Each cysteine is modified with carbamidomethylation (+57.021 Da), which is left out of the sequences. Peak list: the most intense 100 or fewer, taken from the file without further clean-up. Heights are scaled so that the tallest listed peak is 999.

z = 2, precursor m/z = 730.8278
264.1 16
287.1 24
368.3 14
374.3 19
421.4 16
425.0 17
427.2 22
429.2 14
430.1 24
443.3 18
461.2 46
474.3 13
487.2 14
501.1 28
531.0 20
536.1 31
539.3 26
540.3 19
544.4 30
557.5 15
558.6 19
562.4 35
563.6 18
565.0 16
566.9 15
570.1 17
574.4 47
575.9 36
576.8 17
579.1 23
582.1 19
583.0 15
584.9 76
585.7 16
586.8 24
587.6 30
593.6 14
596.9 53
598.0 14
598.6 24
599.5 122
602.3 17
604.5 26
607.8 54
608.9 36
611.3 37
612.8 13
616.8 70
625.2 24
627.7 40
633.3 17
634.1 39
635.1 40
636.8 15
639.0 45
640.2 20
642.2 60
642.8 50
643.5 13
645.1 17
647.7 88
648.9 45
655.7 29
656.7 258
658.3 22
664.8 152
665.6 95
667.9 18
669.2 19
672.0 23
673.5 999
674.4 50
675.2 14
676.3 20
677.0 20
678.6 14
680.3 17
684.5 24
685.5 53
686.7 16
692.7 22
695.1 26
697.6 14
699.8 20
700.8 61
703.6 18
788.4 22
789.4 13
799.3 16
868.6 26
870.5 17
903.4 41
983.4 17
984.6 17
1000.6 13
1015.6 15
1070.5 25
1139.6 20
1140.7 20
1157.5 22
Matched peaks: y2 (287.1), y4 (461.2), y5 (574.4), b12-H2O^2 or b12-NH3^2 (647.7), b12^2 (656.7), y12^2 (673.5), b10-NH3 (1070.5), b11-NH3 (1157.5)
Call: DGRRCGNAISSHM
Est. probability: 99%
Mods: only the fixed ones
Calculated monoisotopic mass: 1459.6409 Da
Precursor error: +0.1 ppm
Cleavages seen: 5 of 12
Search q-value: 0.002
Source protein: Putative aldehyde dehydrogenase-like protein C9E9.09c (SPAC9E9.09c, O14293)
Residues: 226-238
Neutral mass: 1459.641 Da
Order not fixed by the main ion series: G2-A8

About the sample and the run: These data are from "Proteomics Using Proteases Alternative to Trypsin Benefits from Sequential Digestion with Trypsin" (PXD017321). This sample is of Schizosaccharomyces pombe OY26 origin. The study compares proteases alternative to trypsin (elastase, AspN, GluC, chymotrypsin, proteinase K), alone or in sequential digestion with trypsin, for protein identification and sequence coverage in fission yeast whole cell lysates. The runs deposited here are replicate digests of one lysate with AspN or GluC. The proteins underwent Asp-N digestion. The peptide ions were fragmented by CID; the mass spectrometer was LTQ Orbitrap Elite. Fragment m/z values are accurate only to about 0.5.